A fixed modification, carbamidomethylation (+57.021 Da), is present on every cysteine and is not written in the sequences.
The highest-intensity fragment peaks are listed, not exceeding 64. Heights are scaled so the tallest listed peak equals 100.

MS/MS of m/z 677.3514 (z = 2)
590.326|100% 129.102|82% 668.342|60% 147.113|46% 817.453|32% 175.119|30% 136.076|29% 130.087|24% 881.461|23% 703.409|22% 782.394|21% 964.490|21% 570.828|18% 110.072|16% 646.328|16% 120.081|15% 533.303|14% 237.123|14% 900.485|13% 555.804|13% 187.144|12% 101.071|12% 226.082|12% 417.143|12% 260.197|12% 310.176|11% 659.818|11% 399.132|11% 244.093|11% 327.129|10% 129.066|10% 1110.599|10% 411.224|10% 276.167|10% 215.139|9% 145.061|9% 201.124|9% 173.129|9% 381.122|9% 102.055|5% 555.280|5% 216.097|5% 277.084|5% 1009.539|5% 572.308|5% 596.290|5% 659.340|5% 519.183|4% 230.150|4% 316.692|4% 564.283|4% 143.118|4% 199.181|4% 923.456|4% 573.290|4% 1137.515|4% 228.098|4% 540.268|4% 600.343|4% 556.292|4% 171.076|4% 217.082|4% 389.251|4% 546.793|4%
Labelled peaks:
m/z 147.113: y1 +K
m/z 310.176: y2 +Y
m/z 411.224: y3 +T
m/z 540.268: y4 +E
m/z 782.394: y6 +EL
m/z 881.461: y7 +V
m/z 1110.599: y9 +TK
m/z 555.804: y9(2+)
m/z 244.093: b2 +QD
m/z 572.308: b5 +TKV
m/z 129.102: y1-18
m/z 130.087: y1-17
m/z 226.082: b2-18
m/z 327.129: b3-18
m/z 555.280: b5-17
m/z 101.071: a1
m/z 216.097: a2
m/z 668.342: parent-18(2+)
m/z 102.055: immonium E
m/z 136.076: immonium Y
Call: QDTKVELETYK - 99%
Modifications: none
Elemental formula: C59H96N14O22
Monoisotopic mass: 1352.6824 Da
Mass error: +4.3 ppm
Explained intensity: 44%
Taxon: Homo sapiens
Order not shown by the fragments: Q1-D2, T3-K4, E6-L7

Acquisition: Species of origin: Homo sapiens. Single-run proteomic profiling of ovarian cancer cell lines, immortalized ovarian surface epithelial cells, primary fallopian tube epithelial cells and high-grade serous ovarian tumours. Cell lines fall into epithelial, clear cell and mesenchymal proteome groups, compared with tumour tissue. Conditions of this sample: material: cell line; strain: OVISE. The protease used was trypsin. The data were collected using HCD fragmentation.